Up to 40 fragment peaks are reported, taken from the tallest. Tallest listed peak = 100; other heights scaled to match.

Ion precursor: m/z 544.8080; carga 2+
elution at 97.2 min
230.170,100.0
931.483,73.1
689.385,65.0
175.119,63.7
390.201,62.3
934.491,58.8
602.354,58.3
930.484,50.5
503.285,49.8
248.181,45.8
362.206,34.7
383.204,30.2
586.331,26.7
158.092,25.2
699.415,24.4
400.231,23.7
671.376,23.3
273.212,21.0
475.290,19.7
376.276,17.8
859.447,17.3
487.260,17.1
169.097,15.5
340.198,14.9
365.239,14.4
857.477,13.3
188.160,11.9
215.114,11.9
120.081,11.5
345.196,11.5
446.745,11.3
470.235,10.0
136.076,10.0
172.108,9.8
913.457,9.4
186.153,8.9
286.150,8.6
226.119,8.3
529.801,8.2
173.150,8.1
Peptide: (+229.16)-C(+57.02)IVSPAGR
ID confidence: high
Next best: -
Calculated monoisotopic mass: 1087.6011 Da
Mass error: +0.3 ppm
Matched intensity: 63%
Backbone bonds with an ion: 6 of 7
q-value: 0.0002
From protein: Lysophospholipase-like protein 1 (LYPLAL1, Q5VWZ2)
Residues: 12-19
Species: Homo sapiens
Measured neutral mass: 1087.601 Da
Peak labels:
230.170: whole tag
689.385: b4
175.119: y1
390.201: b1
602.354: b3
503.285: b2
362.206: a1
383.204: y4-17
586.331: y6
158.092: y1-17
699.415: y7
400.231: y4
671.376: b4-18
475.290: a2
487.260: y5
169.097: int PA
857.477: b6
215.114: y2-17
470.235: y5-17
286.150: y3-17
226.119: int PAG

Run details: Sample: Homo sapiens. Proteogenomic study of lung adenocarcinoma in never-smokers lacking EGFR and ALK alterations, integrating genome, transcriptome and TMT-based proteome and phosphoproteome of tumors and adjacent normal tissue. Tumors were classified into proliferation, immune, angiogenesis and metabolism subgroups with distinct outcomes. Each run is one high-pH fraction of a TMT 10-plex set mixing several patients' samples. Cleavage enzyme: trypsin. Spectra were recorded on Q Exactive using HCD fragmentation.